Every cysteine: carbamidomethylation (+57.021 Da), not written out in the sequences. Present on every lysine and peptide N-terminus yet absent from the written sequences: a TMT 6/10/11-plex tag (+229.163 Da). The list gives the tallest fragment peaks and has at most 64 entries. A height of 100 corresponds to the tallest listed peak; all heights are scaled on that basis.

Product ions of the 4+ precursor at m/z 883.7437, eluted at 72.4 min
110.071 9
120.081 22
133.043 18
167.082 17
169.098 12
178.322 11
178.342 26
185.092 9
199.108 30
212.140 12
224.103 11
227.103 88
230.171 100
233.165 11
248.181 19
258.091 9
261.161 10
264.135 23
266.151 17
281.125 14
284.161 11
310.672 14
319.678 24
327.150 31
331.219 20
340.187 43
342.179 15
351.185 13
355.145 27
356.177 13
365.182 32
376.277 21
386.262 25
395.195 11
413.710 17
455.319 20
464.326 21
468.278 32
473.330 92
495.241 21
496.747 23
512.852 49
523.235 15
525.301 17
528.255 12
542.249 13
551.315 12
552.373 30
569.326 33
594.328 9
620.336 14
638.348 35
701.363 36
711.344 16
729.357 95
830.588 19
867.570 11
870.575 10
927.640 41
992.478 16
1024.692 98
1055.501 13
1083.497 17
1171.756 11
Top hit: THTCPPCPAPELLGGPSVFLFPPKPK, 90%
Modifications: only the fixed ones
Backbone bonds with an ion: 12 of 25
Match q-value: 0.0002
Fragment ions:
| m/z | ion |
|---|---|
| 110.071 | Imm-H |
| 120.081 | Imm-F |
| 133.043 | Imm-C(cam) |
| 167.082 | internal PS-H2O |
| 169.098 | internal PA |
| 185.092 | internal PS |
| 199.108 | internal PE-CO |
| 227.103 | internal PE |
| 230.171 | tag ion |
| 233.165 | internal FL-CO |
| 258.091 | internal CP |
| 261.161 | internal FL |
| 266.151 | internal PAP |
| 284.161 | internal PSV |
| 331.219 | b(1)+ |
| 340.187 | internal PEL |
| 342.179 | internal FPP |
| 355.145 | internal CPP |
| 356.177 | b(4)-H2O++ |
| 365.182 | b(4)++ |
| 376.277 | y(1)+ |
| 395.195 | internal PAPE |
| 413.710 | b(5)++ |
| 455.319 | y(2)-H2O+ |
| 464.326 | y(4)++ |
| 468.278 | b(2)+ |
| 473.330 | y(2)+ |
| 512.852 | y(5)++ |
| 523.235 | internal PPCPA |
| 542.249 | b(7)++ |
| 551.315 | b(3)-H2O+ |
| 552.373 | internal PPK |
| 569.326 | b(3)+ |
| 701.363 | a(4)+ |
| 711.344 | b(4)-H2O+ |
| 729.357 | b(4)+ |
| 830.588 | y(3)+ |
| 927.640 | y(4)+ |
| 1024.692 | y(5)+ |
| 1055.501 | a(7)+ |
| 1083.497 | b(7)+ |
| 1171.756 | y(6)+ |

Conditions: Sample from Homo sapiens. The sample: material: lower extremity artery. Proteins were proteolysed with trypsin. Measured on TripleTOF 5600 (HCD).